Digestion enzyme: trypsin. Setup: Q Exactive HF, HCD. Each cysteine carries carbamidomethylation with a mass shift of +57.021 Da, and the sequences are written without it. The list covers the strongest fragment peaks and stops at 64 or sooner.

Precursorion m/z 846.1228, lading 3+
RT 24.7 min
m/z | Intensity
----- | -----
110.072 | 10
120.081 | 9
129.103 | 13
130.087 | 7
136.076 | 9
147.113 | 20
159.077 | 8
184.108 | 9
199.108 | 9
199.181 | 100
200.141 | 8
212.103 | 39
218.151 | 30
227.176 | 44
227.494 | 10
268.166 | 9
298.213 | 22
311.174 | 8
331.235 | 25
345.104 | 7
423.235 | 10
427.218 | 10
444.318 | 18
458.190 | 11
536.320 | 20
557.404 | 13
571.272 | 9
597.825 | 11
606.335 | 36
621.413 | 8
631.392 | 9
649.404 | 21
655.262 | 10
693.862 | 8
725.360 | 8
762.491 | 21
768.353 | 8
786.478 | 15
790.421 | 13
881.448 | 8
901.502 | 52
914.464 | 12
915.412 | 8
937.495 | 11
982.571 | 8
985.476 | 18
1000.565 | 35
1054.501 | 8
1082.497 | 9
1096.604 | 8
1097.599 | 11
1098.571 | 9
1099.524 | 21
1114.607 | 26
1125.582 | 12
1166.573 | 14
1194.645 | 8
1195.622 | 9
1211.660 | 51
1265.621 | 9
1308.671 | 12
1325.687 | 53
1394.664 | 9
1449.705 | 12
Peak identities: 110.072 -> imm(H); 129.103 -> y1-H2O; 130.087 -> y1-NH3; 136.076 -> imm(Y); 147.113 -> y1; 184.108 -> internal NP-CO; 199.181 -> a2; 200.141 -> y2-H2O; 212.103 -> internal NP; 218.151 -> y2; 227.176 -> b2; 298.213 -> b3; 311.174 -> internal PNV; 331.235 -> y3; 345.104 -> internal DND; 423.235 -> internal ALTH; 444.318 -> y4; 458.190 -> internal DNDI; 557.404 -> y5; 597.825 -> y11-NH3^2; 621.413 -> a6; 631.392 -> b6-H2O; 649.404 -> b6; 762.491 -> b7; 786.478 -> y7; 901.502 -> y8; 982.571 -> b9; 1000.565 -> y9; 1096.604 -> b10; 1097.599 -> y10-NH3; 1114.607 -> y10; 1194.645 -> y11-NH3; 1195.622 -> b22^2; 1308.671 -> b12-NH3; 1325.687 -> b12
Peptide: IIALTHIGYNDNPNVDNDILLAK
Probability correct: 0.98
Elemental formula: C113H182N30O36; Calculated monoisotopic mass: 2535.3333 Da; Precursor error: +5.2 ppm; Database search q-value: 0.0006; Neutral mass: 2535.347 Da
Likely also present: TPVEVNDFPGFISNR/2 at m/z 846.41, with 199.108 -> b2; 427.218 -> b4; 790.421 -> y7; 937.495 -> y8; 1394.664 -> y12